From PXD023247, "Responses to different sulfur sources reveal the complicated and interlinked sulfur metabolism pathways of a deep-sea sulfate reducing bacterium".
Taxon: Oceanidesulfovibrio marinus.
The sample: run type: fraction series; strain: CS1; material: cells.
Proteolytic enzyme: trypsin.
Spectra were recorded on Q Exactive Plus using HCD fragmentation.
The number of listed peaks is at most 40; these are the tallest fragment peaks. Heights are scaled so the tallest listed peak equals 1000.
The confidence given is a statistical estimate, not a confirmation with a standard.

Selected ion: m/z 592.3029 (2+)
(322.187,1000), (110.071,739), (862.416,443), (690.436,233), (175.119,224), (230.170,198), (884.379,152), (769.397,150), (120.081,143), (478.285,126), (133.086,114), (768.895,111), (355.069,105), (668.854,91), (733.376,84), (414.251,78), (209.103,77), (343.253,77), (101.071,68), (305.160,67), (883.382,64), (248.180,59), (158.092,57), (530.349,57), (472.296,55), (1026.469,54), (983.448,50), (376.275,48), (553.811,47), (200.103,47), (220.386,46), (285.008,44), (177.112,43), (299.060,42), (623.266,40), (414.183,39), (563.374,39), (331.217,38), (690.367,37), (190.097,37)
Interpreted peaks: y1 = 175.119; y2 = 322.187; b1 = 343.253; b2 = 472.296; b4 = 690.367; b6 = 862.416; y1-NH3 = 158.092; y2-NH3 = 305.160; imm. F = 120.081; whole tag = 230.170
Possible peptides:
* (+229.16)-LESMGDFR (0.99)
Modified residues: a TMT 6/10/11-plex tag on the N-terminus
Mass error: +0.5 ppm
Backbone bonds with an ion: 5 of 7
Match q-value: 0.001
Source protein: Yip1 domain-containing protein (DQK91_00285, A0A6P1ZKS0)
Precursor neutral mass: 1182.591 Da
Order not shown by the fragments: S3-M4, G5-D6